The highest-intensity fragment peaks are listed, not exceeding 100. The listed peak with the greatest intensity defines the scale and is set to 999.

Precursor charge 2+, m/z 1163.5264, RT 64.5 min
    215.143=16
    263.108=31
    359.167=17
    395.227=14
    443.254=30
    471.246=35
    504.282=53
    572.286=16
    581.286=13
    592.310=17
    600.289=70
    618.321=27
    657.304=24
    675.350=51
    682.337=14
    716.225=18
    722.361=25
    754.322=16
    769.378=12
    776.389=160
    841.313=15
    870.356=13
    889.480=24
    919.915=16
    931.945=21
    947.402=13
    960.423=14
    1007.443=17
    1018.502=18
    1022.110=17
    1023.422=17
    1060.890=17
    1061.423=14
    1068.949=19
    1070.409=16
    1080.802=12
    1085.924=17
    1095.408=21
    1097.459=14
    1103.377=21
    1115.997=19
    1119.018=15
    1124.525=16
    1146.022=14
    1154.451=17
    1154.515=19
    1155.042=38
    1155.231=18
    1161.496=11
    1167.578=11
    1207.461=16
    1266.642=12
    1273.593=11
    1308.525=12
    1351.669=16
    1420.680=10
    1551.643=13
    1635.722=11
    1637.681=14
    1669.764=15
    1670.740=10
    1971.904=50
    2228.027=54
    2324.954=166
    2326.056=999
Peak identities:
504.282	y4
618.321	y5 +N
675.350	y6 +G
776.389	y7 +T
889.480	y8 +I
1018.502	y9 +E
1266.642	y11 +TF
1669.764	y14 +NDC(pam)
471.246	b4
600.289	b5 +E
657.304	b6 +G
1161.496	b10
1308.525	b11 +F
919.915	y16-NH3^2
754.322	b7-NH3
443.254	a4
1154.515	precursor-H2O^2
2326.056	precursor
Shortlist:
1. LDEIEGNDC(pam)TFEITGNTVER [99%]
Modified residues: propionamide on C9 | Molecular formula: C96H152N26O39S | Monoisotopic mass: 2325.0431 Da | Precursor error: -2.1 ppm | Matched intensity: 62% | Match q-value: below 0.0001 | Species: Homo sapiens | Neutral mass: 2325.038 Da | Stretches of unproven order: L1-I4, N7-C9, T17-R20

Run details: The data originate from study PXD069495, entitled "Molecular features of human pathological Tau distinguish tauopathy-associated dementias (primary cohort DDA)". The origin of the sample is Homo sapiens. Proteins were proteolysed with trypsin. The experiment used timsTOF Pro as its mass spectrometer.